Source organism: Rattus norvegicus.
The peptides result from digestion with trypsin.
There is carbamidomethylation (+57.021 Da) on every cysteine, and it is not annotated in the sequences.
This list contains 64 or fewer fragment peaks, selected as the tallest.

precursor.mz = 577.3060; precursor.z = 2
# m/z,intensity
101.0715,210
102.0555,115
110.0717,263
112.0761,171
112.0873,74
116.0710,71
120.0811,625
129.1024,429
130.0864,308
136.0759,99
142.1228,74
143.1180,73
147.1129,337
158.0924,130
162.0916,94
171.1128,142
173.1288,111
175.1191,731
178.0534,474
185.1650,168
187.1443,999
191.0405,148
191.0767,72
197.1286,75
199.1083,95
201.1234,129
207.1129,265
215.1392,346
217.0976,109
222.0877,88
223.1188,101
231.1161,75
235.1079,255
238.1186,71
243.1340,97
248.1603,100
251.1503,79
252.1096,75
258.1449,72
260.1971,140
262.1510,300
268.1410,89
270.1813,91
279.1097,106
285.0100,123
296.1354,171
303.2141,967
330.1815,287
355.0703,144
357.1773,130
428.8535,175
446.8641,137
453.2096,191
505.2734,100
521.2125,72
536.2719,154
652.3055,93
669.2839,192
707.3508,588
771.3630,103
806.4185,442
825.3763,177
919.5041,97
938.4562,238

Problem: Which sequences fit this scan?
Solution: FSIVMASDKR
Assignment confidence: high

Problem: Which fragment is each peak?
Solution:
* 303.2141 = y_2
* 175.1191 = y_1
* 120.0811 = immonium F
* 707.3508 = y_6
* 806.4185 = y_7
* 330.1815 = b_3-H2O
* 207.1129 = a_2
* 235.1079 = b_2
* 158.0924 = y_1-NH3
* 217.0976 = b_2-H2O
* 505.2734 = y_4
* 919.5041 = y_8
* 112.0873 = immonium R-NH3

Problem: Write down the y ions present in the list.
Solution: y1, y2, y4, y6, y7 and y8.

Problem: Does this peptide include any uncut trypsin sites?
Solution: No cut occurred after K9, so the count is 1.